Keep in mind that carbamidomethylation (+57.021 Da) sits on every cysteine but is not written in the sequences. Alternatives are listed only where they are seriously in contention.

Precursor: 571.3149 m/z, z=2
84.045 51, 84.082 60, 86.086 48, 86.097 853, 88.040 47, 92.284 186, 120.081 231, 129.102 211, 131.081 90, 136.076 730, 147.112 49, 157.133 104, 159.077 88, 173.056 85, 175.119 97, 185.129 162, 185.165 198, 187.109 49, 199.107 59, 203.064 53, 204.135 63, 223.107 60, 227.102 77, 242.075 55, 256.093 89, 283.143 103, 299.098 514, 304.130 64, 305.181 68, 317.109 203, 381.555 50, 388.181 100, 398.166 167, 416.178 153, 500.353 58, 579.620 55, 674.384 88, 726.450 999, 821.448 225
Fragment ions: y(1) = 175.12 | y(4) = 500.35 | y(6) = 726.45 | b(2) = 173.06 | b(4) = 317.11 | b(5) = 416.18 | b(3)-H2O = 242.08 | b(4)-H2O = 299.10 | b(5)-H2O = 398.17 | a(1) = 88.04 | a(5) = 388.18 | int. PE-CO = 199.11 | int. PE = 227.10 | Imm-E-H2O = 84.05 | Imm-L/I = 86.10
Assignment: DGSGVPEILVR
P(correct): 0.99
Lower-ranked matches: n/a
Modifications: none | Chemical formula: C49H84N14O17 | Precursor mass error: +1.2 ppm | Intensity explained: 53% | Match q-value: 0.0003

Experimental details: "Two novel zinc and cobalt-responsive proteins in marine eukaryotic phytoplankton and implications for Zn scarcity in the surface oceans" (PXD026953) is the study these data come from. Recorded for this sample: organism: Thalassiosira pseudonana; strain: CCMP1335; material: whole cells; treatment: zinc added (no cobalt); time: log phase; medium: EDTA-buffered trace metal seawater medium. Peptides were generated by digestion with trypsin. Measurements were performed with Q Exactive as the instrument.